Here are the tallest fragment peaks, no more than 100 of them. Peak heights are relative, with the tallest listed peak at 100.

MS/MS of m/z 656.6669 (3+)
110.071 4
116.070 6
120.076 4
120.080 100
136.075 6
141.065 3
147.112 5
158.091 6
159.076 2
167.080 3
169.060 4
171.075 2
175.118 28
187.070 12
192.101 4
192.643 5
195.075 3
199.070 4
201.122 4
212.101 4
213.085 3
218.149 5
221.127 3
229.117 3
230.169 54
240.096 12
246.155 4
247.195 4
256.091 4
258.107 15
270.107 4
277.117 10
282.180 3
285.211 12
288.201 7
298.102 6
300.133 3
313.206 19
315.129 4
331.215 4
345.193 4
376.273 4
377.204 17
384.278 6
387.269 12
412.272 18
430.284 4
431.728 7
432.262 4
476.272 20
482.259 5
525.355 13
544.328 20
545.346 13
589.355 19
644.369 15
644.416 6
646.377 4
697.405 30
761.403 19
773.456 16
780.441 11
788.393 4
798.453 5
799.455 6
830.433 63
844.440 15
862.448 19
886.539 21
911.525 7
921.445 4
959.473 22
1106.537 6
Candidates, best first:
- [TMT6plex]-M[Oxidation]VLGDTFEGEQEVIR, firm, 99%
PTMs: a TMT 6/10/11-plex tag on the N-terminus and oxidation on M1; Molecular formula: C82[13C]4H139N20[15N]O29S; Precursor error: -4.3 ppm; Bond coverage: 12 of 14; Protein's organism: Rattus norvegicus; Observed mass: 1966.979 Da; Residues the ladder does not order: G9-E10, Q11-E12
Peak annotations: imm. F = 120.080, y(7) = 830.433, intact tag = 230.169, b(5)-64 = 697.405, y(1) = 175.118, y(8) = 959.473, b(2) = 476.272, b(3) = 589.355, b(5) = 761.403, b(6) = 862.448, b(2)-64 = 412.272, b(1) = 377.204, EQ internal = 258.107, y(5) = 644.369, b(6)-18 = 844.440, b(3)-64 = 525.355, EQ-18 internal = 240.096, y(3) = 387.269, EG internal = 187.070, FE internal = 277.117, y(2) = 288.201, y(9) = 1106.537, b(6)-64 M+1 = 799.455, y(1)-17 = 158.091, b(6)-64 = 798.453, b(4) = 646.377, EG-18 internal = 169.060, EV-28 internal = 201.122, GEQ internal = 315.129, EV internal = 229.117, EG-28 internal = 159.076

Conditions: Species listed for the study: Mus musculus and Rattus norvegicus. Protease used: trypsin. Acquisition was done on Q Exactive HF.